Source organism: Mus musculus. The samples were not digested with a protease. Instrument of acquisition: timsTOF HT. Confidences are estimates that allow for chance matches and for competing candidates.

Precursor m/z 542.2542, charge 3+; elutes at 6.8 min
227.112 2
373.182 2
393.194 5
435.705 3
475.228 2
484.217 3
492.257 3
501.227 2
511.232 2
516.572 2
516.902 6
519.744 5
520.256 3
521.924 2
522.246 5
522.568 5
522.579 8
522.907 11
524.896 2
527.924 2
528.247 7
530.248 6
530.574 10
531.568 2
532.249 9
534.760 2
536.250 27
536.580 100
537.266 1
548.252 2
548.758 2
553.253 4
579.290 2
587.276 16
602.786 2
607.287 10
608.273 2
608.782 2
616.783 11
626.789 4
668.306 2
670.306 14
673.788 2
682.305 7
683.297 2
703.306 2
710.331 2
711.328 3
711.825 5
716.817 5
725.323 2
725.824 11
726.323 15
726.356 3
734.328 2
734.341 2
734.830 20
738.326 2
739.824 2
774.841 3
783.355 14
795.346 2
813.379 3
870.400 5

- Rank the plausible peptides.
  RESFSMGSRGHMSR, confident, 99%

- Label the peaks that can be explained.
  393.194 is y3; 530.248 is y4; 587.276 is y5; 553.253 is y10^2; 626.789 is y11^2; 670.306 is y12^2; 734.830 is y13^2; 373.182 is b3; 520.256 is b4; 607.287 is b5; 738.326 is b6; 795.346 is b7; 519.744 is b9^2; 548.252 is b10^2; 616.783 is b11^2; 682.305 is b12^2; 725.824 is b13^2; 726.356 is y6-NH3; 813.379 is y7-NH3; 870.400 is y8-NH3; 435.705 is y8-NH3^2; 501.227 is y9-NH3^2; 726.323 is y13-NH3^2; 511.232 is b9-NH3^2; 608.273 is b11-NH3^2; 673.788 is b12-NH3^2; 716.817 is b13-H2O^2; 492.257 is a4; 579.290 is a5; 710.331 is a6; 536.250 is precursor-H2O^3; 536.580 is precursor-NH3^3

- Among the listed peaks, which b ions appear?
  b3, b4, b5, b6, b7, b9, b10, b11, b12 and b13.

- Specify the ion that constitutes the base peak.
  It is precursor-NH3^3 at m/z 536.580: the whole peptide after loss of ammonia.

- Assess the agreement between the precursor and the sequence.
  Using the theoretical m/z of 542.2526, one obtains an error of +3.0 ppm.

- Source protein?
  Seminal vesicle secretory protein 4 (Svs4, P18419), residues 36 to 49.